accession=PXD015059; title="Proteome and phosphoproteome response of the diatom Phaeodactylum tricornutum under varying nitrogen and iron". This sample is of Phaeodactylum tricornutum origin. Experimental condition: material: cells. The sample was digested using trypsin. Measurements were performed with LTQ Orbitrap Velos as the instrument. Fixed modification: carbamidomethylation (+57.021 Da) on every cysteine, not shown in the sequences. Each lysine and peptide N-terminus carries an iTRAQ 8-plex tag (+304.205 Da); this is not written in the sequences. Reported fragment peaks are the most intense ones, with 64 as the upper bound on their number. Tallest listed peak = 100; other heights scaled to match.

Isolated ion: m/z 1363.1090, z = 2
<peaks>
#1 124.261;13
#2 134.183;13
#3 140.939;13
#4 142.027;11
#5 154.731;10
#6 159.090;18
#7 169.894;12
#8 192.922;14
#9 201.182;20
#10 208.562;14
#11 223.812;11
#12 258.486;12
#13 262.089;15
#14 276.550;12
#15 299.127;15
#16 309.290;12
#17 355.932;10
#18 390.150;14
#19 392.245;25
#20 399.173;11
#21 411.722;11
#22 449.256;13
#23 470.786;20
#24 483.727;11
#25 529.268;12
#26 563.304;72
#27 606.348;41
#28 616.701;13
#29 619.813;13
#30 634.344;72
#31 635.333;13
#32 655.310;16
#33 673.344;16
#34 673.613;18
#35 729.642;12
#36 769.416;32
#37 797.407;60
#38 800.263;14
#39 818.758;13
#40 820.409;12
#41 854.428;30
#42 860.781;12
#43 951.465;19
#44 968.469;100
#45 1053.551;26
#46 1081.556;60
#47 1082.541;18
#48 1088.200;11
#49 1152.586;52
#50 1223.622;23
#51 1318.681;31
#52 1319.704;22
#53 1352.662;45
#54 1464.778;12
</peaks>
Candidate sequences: {"SGNAYGNLAAEWGSM[Oxidation]NQGDSSAAF": "90%"}
Molecular formula: C108[13C]7H169N32[15N]O42S
Calculated mass: 2724.2029 Da
Explained intensity: 52%
Bond coverage: 10 of 23
Ions assigned: 392.25: b1, 563.30: b3, 634.34: b4, 797.41: b5, 854.43: b6, 968.47: b7, 1081.56: b8, 1152.59: b9, 1223.62: b10, 1352.66: b11, 606.35: a4, 769.42: a5, 159.09: imm(W)